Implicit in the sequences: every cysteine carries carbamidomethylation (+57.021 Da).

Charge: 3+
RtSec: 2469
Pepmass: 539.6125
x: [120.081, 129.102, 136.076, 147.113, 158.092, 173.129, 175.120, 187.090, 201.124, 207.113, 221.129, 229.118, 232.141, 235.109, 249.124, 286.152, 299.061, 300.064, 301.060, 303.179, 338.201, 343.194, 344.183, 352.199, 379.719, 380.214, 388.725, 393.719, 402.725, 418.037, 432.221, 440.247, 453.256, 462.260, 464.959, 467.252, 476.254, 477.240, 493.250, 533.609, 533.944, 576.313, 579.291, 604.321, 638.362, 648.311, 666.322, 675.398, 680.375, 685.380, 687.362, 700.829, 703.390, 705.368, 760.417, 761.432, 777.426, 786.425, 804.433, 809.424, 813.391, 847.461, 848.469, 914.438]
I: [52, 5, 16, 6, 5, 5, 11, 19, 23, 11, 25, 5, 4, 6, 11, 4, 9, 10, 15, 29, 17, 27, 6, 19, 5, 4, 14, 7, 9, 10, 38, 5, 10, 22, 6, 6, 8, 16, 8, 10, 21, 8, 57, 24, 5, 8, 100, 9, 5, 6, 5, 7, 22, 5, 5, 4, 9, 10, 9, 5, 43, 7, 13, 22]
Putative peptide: FGRDKVTFSFEAGR
Confidence: confident, 99%
Modified residues: none; Molecular formula: C73H109N21O21; Theoretical neutral mass: 1615.8107 Da; Mass error: +3.1 ppm; Explained intensity: 64%; Bonds covered: 9 of 13; From protein: Docking protein 2 (DOK2, O60496); Species: Homo sapiens
Assignments: 120.08 = immonium F; 158.09 = y1-NH3; 173.13 = int VT-CO; 175.12 = y1; 201.12 = int VT; 207.11 = int FS-CO; 221.13 = int TF-CO; 232.14 = y2; 235.11 = int FS; 249.12 = int TF; 286.15 = y3-NH3; 303.18 = y3; 352.20 = b6^2; 393.72 = b7-H2O^2; 402.73 = b7^2; 432.22 = y4; 467.25 = b8-H2O^2; 476.25 = b8^2; 533.61 = p-H2O^3; 579.29 = y5; 604.32 = b5; 648.31 = y6-H2O; 666.32 = y6; 675.40 = a6; 685.38 = b6-H2O; 703.39 = b6; 786.43 = b7-H2O; 804.43 = b7; 813.39 = y7; 914.44 = y8

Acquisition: Sample: Homo sapiens. enzyme=trypsin. Fragmented using HCD.